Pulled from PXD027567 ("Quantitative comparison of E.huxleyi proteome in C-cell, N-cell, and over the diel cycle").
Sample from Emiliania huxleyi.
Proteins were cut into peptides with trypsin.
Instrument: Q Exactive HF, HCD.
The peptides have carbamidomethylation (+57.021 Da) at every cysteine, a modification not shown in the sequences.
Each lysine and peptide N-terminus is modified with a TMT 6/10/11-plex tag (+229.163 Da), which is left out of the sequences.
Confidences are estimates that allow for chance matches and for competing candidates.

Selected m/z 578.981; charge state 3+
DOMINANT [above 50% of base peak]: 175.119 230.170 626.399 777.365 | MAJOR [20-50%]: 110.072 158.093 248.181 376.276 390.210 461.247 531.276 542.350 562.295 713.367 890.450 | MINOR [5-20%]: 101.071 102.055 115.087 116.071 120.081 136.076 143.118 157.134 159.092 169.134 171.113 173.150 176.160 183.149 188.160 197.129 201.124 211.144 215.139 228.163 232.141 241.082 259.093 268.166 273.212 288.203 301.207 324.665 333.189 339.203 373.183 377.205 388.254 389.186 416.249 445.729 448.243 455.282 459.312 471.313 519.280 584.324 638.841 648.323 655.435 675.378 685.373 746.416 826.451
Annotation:
y1 +R 175.119
y3 +GT 333.189
y4 +G 390.210
y5 +A 461.247
y6 +T 562.295
y7 +L 675.378
y8 +A 746.416
b1 +M(+15.99) 377.205
b2 +A 448.243
b3 +A 519.280
b4 +E 648.323
b5 +E 777.365
b6 +I 890.450
y1-NH3 158.093
y4-NH3 373.183
b3-CH4SO 455.282
b4-CH4SO 584.324
b5-CH4SO 713.367
b6-CH4SO 826.451
imm(E) 102.055
tag ion 230.170
Possible peptides:
- M(+15.99)AAEEIVALTAGGTR | secure
Modified residues: oxidation on M1; Formula: C70[13C]4H128N19[15N]O25S; Bonds covered: 13 of 14; Protein: Geranylgeranyl diphosphate reductase, chloroplastic (EMIHUDRAFT_432259, R1C779); Position in protein: 334-348; Organism: Emiliania huxleyi; Neutral mass: 1733.921 Da; Order not shown by the fragments: G13-T14